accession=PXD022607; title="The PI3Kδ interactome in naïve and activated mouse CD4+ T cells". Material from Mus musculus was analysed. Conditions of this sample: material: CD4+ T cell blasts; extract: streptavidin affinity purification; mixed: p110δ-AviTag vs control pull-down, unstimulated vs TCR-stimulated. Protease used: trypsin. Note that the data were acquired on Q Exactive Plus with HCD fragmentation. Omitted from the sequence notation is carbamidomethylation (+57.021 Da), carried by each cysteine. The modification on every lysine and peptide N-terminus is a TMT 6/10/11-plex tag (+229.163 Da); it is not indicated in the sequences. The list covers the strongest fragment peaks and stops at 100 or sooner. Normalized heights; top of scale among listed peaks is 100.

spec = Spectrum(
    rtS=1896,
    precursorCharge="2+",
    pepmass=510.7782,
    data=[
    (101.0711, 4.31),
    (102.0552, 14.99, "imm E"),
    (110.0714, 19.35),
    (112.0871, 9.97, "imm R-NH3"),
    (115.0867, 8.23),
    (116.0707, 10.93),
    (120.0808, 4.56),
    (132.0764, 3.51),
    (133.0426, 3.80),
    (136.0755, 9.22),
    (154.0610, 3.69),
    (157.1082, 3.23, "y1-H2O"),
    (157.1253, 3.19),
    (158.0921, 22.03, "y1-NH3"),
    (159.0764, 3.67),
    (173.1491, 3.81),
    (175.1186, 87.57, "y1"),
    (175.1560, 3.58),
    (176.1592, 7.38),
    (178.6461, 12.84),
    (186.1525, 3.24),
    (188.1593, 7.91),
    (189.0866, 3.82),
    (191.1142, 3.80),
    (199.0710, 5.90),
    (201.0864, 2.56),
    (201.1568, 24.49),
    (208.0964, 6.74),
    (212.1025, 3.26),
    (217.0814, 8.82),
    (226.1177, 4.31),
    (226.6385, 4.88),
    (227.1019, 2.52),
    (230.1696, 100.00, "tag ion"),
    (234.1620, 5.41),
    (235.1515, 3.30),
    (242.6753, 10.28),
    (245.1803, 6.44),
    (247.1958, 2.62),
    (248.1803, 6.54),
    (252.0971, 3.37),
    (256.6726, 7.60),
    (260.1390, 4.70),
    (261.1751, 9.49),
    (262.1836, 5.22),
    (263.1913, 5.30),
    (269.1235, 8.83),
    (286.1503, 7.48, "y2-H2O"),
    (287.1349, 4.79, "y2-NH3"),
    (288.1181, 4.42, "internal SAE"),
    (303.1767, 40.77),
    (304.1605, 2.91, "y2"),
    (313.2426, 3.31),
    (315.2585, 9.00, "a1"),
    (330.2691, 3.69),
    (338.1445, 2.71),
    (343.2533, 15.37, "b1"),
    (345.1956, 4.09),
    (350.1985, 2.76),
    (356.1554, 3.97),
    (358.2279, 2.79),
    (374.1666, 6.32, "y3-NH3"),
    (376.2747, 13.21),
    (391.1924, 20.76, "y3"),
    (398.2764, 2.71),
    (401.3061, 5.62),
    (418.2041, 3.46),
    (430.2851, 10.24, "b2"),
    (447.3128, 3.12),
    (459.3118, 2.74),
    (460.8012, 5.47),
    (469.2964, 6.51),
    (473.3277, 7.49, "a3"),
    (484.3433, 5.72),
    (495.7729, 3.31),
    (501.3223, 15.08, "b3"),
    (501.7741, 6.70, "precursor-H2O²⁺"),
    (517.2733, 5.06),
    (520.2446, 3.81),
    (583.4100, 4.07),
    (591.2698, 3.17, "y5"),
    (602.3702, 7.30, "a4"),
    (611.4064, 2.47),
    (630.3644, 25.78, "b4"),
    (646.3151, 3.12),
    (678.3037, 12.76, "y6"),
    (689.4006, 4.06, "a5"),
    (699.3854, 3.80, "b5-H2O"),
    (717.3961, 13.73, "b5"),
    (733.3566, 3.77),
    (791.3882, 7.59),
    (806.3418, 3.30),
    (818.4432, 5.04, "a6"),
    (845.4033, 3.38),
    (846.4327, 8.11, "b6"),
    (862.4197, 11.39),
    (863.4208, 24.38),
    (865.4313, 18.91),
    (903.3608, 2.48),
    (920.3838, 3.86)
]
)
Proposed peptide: LSAESER
P(correct): 0.99
Mods: only the fixed ones | Elemental formula: C39[13C]4H74N11[15N]O16 | Calculated mass: 1019.5450 Da | Matched intensity: 48% | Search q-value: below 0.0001 | Protein: Gem-associated protein 5 (Gemin5, Q8BX17) | Organism: Mus musculus | Order taken from the database: none